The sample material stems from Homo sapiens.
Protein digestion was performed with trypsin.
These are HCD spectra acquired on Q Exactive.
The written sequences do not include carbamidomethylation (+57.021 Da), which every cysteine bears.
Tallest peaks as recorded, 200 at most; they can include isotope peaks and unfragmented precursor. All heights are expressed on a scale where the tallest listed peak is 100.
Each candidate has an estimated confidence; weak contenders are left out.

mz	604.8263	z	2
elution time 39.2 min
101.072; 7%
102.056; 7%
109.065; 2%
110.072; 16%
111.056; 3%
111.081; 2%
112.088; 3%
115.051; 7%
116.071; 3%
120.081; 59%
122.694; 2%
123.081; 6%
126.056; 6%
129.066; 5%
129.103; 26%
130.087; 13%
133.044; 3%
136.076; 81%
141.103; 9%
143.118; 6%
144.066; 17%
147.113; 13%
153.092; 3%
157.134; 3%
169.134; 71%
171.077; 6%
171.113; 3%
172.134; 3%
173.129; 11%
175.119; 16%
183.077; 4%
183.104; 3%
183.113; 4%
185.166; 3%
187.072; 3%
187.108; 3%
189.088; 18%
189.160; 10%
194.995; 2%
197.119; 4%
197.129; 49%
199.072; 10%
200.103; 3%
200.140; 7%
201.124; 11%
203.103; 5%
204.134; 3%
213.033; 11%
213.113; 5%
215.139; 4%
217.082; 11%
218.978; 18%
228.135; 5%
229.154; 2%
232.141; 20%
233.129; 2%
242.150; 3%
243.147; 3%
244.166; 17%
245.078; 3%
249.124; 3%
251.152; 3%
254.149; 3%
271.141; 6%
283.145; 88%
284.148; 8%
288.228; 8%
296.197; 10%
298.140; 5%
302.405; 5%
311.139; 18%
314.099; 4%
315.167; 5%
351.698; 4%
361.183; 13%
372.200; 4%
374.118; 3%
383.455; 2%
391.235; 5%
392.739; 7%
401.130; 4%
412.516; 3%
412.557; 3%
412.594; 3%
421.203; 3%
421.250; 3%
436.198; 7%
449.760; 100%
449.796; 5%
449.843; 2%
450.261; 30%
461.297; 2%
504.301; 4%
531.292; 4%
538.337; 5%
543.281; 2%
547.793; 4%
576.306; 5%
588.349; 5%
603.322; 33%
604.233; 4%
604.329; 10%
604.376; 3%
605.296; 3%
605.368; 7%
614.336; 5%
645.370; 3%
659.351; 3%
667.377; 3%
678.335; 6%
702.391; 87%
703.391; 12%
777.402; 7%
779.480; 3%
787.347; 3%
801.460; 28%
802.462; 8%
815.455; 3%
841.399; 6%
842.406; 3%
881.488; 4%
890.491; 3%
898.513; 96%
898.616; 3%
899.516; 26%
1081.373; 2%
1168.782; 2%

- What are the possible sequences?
  FYPVVK[GG]EGR
Posterior probability: 99%

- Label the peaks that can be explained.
  175.119 y1; 232.141 y2; 361.183 y3; 702.391 y5; 351.698 y5^2+; 801.460 y6; 898.513 y7; 449.760 y7^2+; 531.292 y8^2+; 311.139 b2; 881.488 y7-NH3; 283.145 a2; 169.134 int PV-CO; 187.072 int EG; 197.129 int PV; 296.197 int PVV; 538.337 int PVVK[GG]; 667.377 int PVVK[GG]E; 102.056 imm E; 112.088 imm R-NH3; 120.081 imm F; 136.076 imm Y; 284.148 a2 iso1; 450.261 y7^2+ iso1; 703.391 y5 iso1; 802.462 y6 iso1; 899.516 y7 iso1

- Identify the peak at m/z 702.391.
  m/z 702.391, ion y5, the last 5 residues (VKEGR), charge 1+.

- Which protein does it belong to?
  La-related protein 1 (LARP1, Q6PKG0), residues 800 to 808.

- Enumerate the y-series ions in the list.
  y1, y2, y3, y5, y6, y7 and y8.